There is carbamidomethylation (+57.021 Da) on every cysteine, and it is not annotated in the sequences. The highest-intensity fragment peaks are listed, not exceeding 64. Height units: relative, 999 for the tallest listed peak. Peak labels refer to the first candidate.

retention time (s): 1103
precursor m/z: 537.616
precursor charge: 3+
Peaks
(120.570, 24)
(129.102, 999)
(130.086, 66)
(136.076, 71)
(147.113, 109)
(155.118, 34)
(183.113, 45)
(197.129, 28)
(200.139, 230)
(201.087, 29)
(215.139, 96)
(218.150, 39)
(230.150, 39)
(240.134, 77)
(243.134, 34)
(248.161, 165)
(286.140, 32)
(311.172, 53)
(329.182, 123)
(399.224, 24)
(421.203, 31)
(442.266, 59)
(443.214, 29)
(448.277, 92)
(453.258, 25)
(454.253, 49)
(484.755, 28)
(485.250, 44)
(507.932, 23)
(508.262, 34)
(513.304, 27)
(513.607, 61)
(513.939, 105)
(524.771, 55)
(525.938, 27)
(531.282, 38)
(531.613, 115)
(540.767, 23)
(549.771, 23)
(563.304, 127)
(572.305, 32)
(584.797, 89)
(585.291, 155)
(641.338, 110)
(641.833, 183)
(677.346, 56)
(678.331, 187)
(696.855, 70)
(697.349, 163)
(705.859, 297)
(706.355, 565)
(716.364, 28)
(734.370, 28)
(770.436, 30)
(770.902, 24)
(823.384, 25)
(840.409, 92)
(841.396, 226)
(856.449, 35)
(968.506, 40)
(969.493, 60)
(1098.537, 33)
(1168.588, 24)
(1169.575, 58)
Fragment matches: 147.113 y(1), 248.161 y(2), 448.277 y(4), 563.304 y(5), 678.331 y(6), 841.396 y(7), 421.203 y(7) 2+, 969.493 y(8), 485.250 y(8) 2+, 1098.537 y(9), 549.771 y(9) 2+, 1169.575 y(10), 585.291 y(10) 2+, 641.833 y(11) 2+, 706.355 y(12) 2+, 513.939 y(13) 3+, 200.139 b(2), 329.182 b(3), 442.266 b(4), 513.304 b(5), 770.436 b(7), 524.771 b(9) 2+, 129.102 y(1)-H2O, 130.086 y(1)-NH3, 230.150 y(2)-H2O, 823.384 y(7)-H2O, 540.767 y(9)-H2O 2+, 697.349 y(12)-H2O 2+, 183.113 b(2)-NH3, 311.172 b(3)-H2O, 531.613 parent-H2O 3+, 201.087 internal-AE, 215.139 internal-EI-CO, 243.134 internal-EI, 443.214 internal-EIAE, 136.076 Y immonium
Best match: AKEIAEKYN[+0.9840]DTVTK (prob. 99%)
PTMs: deamidation on N9
Chemical formula: C70H115N17O26
Theoretical neutral mass: 1609.8199 Da
Intensity explained: 75%
Protein: Mitotic chromosome and X-chromosome-associated protein mix-1 (mix-1, Q09591)
Organism: Caenorhabditis elegans
Observed mass: 1609.826 Da

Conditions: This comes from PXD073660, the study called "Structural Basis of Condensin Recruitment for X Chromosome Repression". Species: Caenorhabditis elegans. The protease used was trypsin. Instrument: Orbitrap Ascend.